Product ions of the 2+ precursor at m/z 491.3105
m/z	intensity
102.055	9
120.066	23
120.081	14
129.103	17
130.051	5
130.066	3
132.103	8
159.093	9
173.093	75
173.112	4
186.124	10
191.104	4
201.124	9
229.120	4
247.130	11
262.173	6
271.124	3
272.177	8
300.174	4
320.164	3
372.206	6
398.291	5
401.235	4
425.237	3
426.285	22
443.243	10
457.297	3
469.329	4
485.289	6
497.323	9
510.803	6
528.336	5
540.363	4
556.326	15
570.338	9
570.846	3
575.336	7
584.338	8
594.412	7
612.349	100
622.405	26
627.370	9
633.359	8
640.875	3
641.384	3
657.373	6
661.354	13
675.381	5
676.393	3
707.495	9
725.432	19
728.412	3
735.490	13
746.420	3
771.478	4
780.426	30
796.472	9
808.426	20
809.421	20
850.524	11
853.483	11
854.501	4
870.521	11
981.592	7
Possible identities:
1. GRVIPVIDL (confidence 98%)
PTMs: none
Chemical formula: C45H80N12O12
Error: +4.7 ppm
Share of listed intensity explained: 17%
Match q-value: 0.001
Peptide ends: one end was not made by the enzyme
Fragment ions:
| m/z | ion |
|---|---|
| 132.103 | y1 |
| 229.120 | y2-H2O |
| 247.130 | y2 |
| 262.173 | b5^2 |
| 398.291 | a4 |
| 426.285 | b4 |
| 594.412 | a6 |
| 622.405 | b6 |
| 707.495 | a7 |
| 735.490 | b7 |
| 850.524 | b8 |

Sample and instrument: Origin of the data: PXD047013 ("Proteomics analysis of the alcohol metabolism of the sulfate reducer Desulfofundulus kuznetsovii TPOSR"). Sample species: Desulfofundulus sp. TPOSR. Cell pellets sonicated in Tris-HCl, reduced (DTT), denatured (urea), alkylated (acrylamide), protein aggregation capture on magnetic beads, trypsin digestion, C8 cleanup; nanoLC C18 50 min gradient, Orbitrap Exploris 480 MS/MS, label-free quantification. Conditions of this sample: strain: TPOSR (DSM 110707); genome: GCF_011393055.1; material: cells; treatment: methanol (20 mM) as electron donor; time: mid-exponential phase. Digestion protease: trypsin. These are HCD spectra acquired on Orbitrap Exploris 480.